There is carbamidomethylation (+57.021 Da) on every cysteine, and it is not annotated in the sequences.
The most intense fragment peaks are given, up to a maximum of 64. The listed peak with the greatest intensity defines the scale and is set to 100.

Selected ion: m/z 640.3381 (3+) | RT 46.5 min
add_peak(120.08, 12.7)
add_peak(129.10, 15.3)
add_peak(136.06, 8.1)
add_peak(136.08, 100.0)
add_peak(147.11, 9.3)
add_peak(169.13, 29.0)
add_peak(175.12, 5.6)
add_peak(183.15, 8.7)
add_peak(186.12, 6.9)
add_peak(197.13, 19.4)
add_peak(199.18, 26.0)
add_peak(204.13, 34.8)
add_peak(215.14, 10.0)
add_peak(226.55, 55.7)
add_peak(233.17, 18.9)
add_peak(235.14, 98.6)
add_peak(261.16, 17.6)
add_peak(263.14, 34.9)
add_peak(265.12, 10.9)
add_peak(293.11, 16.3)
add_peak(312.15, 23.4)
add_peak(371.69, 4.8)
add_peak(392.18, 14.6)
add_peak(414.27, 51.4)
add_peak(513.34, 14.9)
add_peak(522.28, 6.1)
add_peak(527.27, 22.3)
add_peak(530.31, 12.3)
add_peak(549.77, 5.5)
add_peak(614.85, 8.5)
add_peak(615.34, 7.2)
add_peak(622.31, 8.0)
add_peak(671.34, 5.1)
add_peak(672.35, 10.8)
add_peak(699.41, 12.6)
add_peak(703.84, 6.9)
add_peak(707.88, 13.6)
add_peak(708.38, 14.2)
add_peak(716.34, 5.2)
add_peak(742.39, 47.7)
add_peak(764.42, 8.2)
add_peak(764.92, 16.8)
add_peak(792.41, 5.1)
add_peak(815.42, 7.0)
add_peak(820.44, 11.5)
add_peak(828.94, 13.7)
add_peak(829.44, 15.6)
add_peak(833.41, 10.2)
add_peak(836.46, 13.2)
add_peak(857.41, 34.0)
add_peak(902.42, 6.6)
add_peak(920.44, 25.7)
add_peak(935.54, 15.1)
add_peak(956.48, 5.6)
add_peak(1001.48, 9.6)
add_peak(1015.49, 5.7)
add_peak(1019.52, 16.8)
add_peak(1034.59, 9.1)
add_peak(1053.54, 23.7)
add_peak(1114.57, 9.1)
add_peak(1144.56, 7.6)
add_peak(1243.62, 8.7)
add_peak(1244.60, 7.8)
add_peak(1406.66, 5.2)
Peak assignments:
y1+ +K: 147.11
y2+ +G: 204.13
y4+ +PI: 414.27
y5+ +V: 513.34
y7+ +AD: 699.41
y8+ +H: 836.46
y9+ +V: 935.54
y10+ +V: 1034.59
y12++ +GH: 614.85
y13++ +D: 672.35
y14++ +A: 707.88
y15++ +L: 764.42
y16++ +E: 828.94
b2+ +VY: 263.14
b3+ +E: 392.18
b13+: 1406.66
b13++: 703.84
y1-H2O+: 129.10
y2-H2O+: 186.12
y16-NH3++: 820.44
a2+: 235.14
internal VP-CO: 169.13
internal VP: 197.13
internal YE-CO: 265.12
internal YE: 293.11
internal DVP: 312.15
imm Y: 136.08
y14++ iso1: 708.38
y16++ iso1: 829.44
Possible identities:
* VYELADGHVVHADVPIGK (99%)
Chemical formula: C87H135N23O26; Calculated monoisotopic mass: 1917.9949 Da; Precursor error: -1.2 ppm; Matched intensity: 57%; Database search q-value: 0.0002; Protein: alpha-D-xyloside xylohydrolase (FOMPIDRAFT_41842, S8G6T4); Residues: 702-719; Neutral mass: 1917.992 Da; Order taken from the database: V1-Y2, G7-H8, A12-D13, P15-I16
Probable second peptide in the scan: IIPVDPDAAAAAR/2 at m/z 640.35, with y1+ 175.12, y6+ 530.31, y8+ 742.39, y9+ 857.41, y10+ 956.48, y11+ 1053.54

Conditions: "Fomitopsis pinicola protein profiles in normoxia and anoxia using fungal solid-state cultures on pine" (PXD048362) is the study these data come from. Sample origin: Fomitopsis pinicola. The protease used was trypsin. Acquired on Orbitrap Exploris 480.